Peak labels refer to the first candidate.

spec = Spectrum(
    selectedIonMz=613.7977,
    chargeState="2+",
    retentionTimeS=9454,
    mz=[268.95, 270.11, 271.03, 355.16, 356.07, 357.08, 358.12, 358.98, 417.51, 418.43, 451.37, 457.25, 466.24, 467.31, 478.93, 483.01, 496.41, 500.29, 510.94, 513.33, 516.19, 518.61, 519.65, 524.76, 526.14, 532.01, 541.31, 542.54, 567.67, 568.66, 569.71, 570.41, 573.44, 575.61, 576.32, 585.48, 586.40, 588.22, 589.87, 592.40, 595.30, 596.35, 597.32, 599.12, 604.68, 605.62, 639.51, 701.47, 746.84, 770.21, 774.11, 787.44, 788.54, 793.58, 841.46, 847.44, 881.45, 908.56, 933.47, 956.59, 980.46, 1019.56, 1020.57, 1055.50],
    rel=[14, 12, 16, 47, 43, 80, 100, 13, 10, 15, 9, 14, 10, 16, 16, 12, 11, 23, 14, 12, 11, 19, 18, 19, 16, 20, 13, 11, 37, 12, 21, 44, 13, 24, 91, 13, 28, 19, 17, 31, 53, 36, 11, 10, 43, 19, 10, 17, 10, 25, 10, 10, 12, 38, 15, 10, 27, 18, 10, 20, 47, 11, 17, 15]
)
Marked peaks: precursor-H2O²⁺ 604.68, y7 or b6-H2O 770.21, y8 956.59, b4 588.22, b5 701.47, b2 271.03, y5 526.14, y9 1055.50, b3 457.25, b6 788.54
Match: [+43.0058]-QVWMLSSYLG, probability 40%
Neutral mass: 1225.581 Da

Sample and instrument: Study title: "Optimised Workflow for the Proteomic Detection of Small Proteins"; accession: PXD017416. Sample from Bacillus subtilis subsp. subtilis str. 168. Experimental condition: strain: 168 trp+; material: cells; extract: Lys-C digest; method: LTQ Orbitrap Elite, CID. Ion dissociation was performed by CID. MS2 resolution: low (0.5 m/z tolerance).